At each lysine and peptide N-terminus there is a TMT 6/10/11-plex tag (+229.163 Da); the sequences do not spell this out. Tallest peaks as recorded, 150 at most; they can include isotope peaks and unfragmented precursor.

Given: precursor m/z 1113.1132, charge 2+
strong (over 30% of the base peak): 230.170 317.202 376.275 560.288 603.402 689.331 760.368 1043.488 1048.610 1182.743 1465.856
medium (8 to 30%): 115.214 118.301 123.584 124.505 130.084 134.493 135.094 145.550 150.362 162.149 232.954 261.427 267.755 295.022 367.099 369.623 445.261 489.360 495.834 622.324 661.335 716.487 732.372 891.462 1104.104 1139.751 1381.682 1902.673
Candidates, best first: unassigned

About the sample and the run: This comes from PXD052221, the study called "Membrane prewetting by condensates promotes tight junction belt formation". The sample comes from Canis lupus familiaris. Sample details: strain: MDCK-II. Proteolysis: trypsin. Instrument | Orbitrap Fusion Lumos.